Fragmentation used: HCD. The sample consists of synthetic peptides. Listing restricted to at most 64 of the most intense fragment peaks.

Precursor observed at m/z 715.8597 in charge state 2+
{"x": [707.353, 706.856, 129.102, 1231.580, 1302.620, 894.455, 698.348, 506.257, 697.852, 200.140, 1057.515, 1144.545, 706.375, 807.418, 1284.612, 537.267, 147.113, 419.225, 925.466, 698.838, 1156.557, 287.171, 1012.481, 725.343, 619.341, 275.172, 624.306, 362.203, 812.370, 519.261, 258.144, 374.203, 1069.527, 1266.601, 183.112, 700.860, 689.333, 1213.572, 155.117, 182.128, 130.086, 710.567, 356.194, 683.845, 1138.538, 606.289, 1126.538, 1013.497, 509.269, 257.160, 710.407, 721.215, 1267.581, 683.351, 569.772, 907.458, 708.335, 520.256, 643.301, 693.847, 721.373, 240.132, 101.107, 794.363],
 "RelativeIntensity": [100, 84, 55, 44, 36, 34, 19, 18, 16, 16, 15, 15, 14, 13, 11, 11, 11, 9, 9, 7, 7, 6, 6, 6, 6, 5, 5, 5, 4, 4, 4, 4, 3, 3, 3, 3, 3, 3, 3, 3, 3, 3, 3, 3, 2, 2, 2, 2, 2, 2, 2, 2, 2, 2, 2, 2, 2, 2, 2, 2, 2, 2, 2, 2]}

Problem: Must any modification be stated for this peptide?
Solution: None to report.

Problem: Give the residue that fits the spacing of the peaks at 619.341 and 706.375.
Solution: The step is 87.034; serine (S) has residue mass 87.032 and matches it.

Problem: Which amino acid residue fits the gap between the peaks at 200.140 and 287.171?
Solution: Gap: 87.031 | Match: serine (S) | Residue mass: 87.032

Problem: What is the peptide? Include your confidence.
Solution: KASSYSTSLSGSQK
Probability: 0.99

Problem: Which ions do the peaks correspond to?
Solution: 707.353 -> p-NH3²⁺, 706.856 -> p-H2O²⁺, 129.102 -> y1-H2O, 1231.580 -> y12, 1302.620 -> y13, 894.455 -> y9, 506.257 -> y5, 200.140 -> b2, 1057.515 -> y10, 1144.545 -> y11, 706.375 -> y7, 807.418 -> y8, 1284.612 -> b13, 537.267 -> b5, 147.113 -> y1, 419.225 -> y4, 925.466 -> b9, 1156.557 -> b12, 287.171 -> b3, 1012.481 -> b10, 725.343 -> b7, 619.341 -> y6, 275.172 -> y2, 624.306 -> b6, 362.203 -> y3, 812.370 -> b8, 519.261 -> b5-H2O, 258.144 -> y2-NH3, 374.203 -> b4, 1069.527 -> b11, 1266.601 -> b13-H2O, 183.112 -> b2-NH3, 1213.572 -> y12-H2O, 182.128 -> b2-H2O, 130.086 -> y1-NH3, 356.194 -> b4-H2O, 1138.538 -> b12-H2O, 606.289 -> b6-H2O, 1126.538 -> y11-H2O, 509.269 -> a5, 257.160 -> y2-H2O, 1267.581 -> b13-NH3, 569.772 -> b12-H2O²⁺, 907.458 -> b9-H2O, 520.256 -> y10-H2O²⁺, 643.301 -> y13-NH3²⁺, 101.107 -> a1, 794.363 -> b8-H2O

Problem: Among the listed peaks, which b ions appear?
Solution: b2, b3, b4, b5, b6, b7, b8, b9, b10, b11, b12 and b13.

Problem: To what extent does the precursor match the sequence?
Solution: Taking 715.8597 as the calculated m/z, the error equals 0.0 ppm.

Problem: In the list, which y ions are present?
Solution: y1, y2, y3, y4, y5, y6, y7, y8, y9, y10, y11, y12 and y13.

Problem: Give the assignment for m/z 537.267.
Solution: Ion: b5. m/z: 537.267. Corresponds to the first 5 residues (KASSY), charge 1+.